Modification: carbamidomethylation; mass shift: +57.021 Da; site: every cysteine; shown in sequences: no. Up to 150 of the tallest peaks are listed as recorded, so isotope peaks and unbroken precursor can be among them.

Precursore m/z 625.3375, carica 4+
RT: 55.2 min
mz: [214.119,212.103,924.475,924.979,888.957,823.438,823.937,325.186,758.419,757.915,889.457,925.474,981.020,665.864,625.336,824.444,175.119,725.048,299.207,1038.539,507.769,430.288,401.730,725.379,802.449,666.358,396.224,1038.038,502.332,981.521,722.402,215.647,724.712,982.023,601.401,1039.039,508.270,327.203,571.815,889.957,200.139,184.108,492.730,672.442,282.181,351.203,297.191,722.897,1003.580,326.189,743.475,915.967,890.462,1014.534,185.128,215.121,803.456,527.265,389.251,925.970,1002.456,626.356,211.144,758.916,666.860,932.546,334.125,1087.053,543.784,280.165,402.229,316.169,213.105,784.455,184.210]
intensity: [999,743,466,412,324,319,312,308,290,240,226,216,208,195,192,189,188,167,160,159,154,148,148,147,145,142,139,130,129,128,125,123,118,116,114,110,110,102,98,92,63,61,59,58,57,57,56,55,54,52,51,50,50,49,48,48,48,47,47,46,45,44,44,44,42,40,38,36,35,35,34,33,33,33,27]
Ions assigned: 175.119 y1+; 184.108 int(PN-CO); 185.128 int(AL); 211.144 int(LP); 212.103 int(PN); 213.105 int(PN) isotope; 214.119 b3+; 215.121 b3+ isotope; 215.647 y3++; 282.181 int(ALP); 299.207 a4+; 316.169 int(IAM); 325.186 int(LPN); 326.189 int(LPN) isotope; 327.203 b4+; 334.125 int(AMM); 396.224 int(ALPN); 401.730 y7++; 402.229 y7++ isotope; 430.288 y3+; 507.769 y9++; 508.270 y9++ isotope; 527.265 int(PNIAM); 571.815 y10++; 625.336 prec++++; 722.402 y13++; 724.712 y20+++; 725.048 y20+++ isotope; 725.379 y20+++ 2nd isotope; 757.915 y14++; 758.419 y14++ isotope; 758.916 y14++ 2nd isotope; 802.449 y7+; 803.456 y7+ isotope; 823.438 y15++; 823.937 y15++ isotope; 824.444 y15++ 2nd isotope; 888.957 y16++; 889.457 y16++ isotope; 889.957 y16++ 2nd isotope; 890.462 y16++ 3rd isotope; 915.967 y17-NH3++; 924.475 y17++; 924.979 y17++ isotope; 925.474 y17++ 2nd isotope; 925.970 y17++ 3rd isotope; 981.020 y18++; 981.521 y18++ isotope; 982.023 y18++ 2nd isotope; 1014.534 y9+; 1038.038 y19++; 1038.539 y19++ isotope; 1039.039 y19++ 2nd isotope
Peptide candidates:
- AAALPNIAMMALSTKPDGTVDVRR: confident
Modifications: none
Calculated monoisotopic mass: 2497.3145 Da
Mass error: +2.6 ppm
Intensity explained: 86%
Bonds covered: 14 of 23
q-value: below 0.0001
Protein's organism: Caulobacter vibrioides
Precursor neutral mass: 2497.321 Da
Order not shown by the fragments: L12-T14, P16-D17, G18-D21, V22-R23

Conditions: In terms of species, the sample is from Caulobacter vibrioides. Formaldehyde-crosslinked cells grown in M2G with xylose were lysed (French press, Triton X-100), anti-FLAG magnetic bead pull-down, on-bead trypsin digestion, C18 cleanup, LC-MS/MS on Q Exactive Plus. Experimental condition: strain: NA1000 derivative; material: cells; extract: anti-FLAG co-immunoprecipitation after formaldehyde crosslinking. Peptides were generated by digestion with trypsin. Acquisition details: instrument Q Exactive Plus, fragmentation HCD.